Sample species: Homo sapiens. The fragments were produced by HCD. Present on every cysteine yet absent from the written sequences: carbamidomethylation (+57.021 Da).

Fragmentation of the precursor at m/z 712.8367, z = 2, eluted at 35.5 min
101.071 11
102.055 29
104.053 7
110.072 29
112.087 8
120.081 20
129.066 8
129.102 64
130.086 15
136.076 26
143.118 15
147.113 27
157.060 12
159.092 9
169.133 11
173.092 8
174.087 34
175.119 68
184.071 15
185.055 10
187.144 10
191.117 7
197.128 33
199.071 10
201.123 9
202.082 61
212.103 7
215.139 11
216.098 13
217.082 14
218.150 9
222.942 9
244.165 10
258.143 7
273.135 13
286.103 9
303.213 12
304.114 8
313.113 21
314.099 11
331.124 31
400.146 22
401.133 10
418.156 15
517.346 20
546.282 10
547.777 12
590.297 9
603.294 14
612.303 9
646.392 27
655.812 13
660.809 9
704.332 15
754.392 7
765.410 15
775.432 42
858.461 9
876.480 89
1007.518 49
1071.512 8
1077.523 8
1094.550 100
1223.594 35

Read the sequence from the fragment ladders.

Since the precursor at m/z 712.8367 has charge 2+, its neutral mass is 1423.659 Da.

We read the y series from the C-terminus, starting from water plus a proton (19.018):
y1 175.119: +156.101 = R
y2 303.213: +128.094 = K
y4 517.346: +214.133 = a gap, perhaps L/I + T
y5 646.392: +129.046 = E
y6 775.432: +129.040 = E
y7 876.480: +101.048 = T
y8 1007.518: +131.038 = M
y9 1094.550: +87.032 = S
y10 1223.594: +129.044 = E
The gap from the last y ion to the whole peptide (MH+) is 201.07, which corresponds to a gap, perhaps N + S

The b series is read from the N-terminus and starts from a proton (1.007):
b2 202.082: +201.075 = a gap, perhaps N + S
b3 331.124: +129.042 = E
b4 418.156: +87.032 = S

So far the sequence reads [201.075 Da]ESMTEE[214.133 Da]KR, with masses in place of the unread parts.

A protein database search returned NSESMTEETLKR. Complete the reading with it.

201.075 = NS (calculated 201.075)
214.133 = TL (calculated 214.132)
Peptide mass: 1423.661 Da (calculated).

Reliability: 99%
Fragment matches: 1094.550 [y9], 876.480 [y7], 175.119 [y1], 202.082 [b2], 1007.518 [y8], 775.432 [y6], 1223.594 [y10], 174.087 [a2], 197.128 [internal TL-H2O], 331.124 [b3], 102.055 [Imm-E], 646.392 [y5], 400.146 [b4-H2O], 313.113 [b3-H2O], 517.346 [y4], 184.071 [b2-H2O], 418.156 [b4], 217.082 [internal SE], 603.294 [y10-H2O++], 655.812 [y11++], 547.777 [y9++], 303.213 [y2], 215.139 [internal TL], 314.099 [b3-NH3], 187.144 [internal TL-CO], 401.133 [b4-NH3], 199.071 [internal SE-H2O], 185.055 [b2-NH3], 612.303 [y10++], 858.461 [y7-H2O], 286.103 [internal SES-H2O], 304.114 [internal SES], 1077.523 [y9-NH3], 112.087 [Imm-R-NH3], 104.053 [Imm-M]